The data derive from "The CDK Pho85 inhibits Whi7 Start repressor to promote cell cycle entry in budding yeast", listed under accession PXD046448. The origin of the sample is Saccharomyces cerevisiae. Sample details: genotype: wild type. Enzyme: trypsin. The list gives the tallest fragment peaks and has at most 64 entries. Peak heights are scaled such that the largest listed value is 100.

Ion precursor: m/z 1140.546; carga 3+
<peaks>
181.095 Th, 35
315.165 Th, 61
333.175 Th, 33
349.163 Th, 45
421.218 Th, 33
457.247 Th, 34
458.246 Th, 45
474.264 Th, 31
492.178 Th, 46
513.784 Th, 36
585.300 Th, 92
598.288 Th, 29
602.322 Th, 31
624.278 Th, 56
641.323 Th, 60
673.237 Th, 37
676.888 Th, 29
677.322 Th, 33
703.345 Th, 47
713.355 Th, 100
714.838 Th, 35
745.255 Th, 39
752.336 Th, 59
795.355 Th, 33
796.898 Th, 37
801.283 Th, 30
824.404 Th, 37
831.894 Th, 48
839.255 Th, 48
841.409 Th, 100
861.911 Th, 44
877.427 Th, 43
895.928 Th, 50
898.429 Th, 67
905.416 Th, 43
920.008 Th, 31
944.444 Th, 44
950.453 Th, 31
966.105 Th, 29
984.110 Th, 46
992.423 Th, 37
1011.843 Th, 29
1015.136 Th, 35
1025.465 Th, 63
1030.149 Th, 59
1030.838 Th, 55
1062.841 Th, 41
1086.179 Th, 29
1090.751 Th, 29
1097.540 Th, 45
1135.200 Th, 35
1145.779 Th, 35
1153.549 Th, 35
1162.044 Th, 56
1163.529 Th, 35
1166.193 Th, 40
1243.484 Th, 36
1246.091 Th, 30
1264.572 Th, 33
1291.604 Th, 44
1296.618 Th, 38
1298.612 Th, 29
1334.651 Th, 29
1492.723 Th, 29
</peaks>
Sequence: AATAAAQQQQQQQQQQQQQQQQHQTQSISN, 90%
PTMs: none
Elemental formula: C135H219N51O54
Share of listed intensity explained: 25%
Bonds covered: 8 of 29
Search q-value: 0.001
Protein: Cyclin-dependent kinases regulatory subunit (CKS1, P20486)
Protein positions: 112-141
Order not shown by the fragments: A1-A4, Q20-S27, I28-N30
Fragment annotation: 315.17 is b4; 333.18 is y3; 457.25 is b6; 585.30 is b7; 713.36 is b8; 824.40 is b9-NH3; 841.41 is b9; 1025.47 is y9-NH3; 1097.54 is b11; 1153.55 is y19-NH3++; 1162.04 is y19++; 1298.61 is y11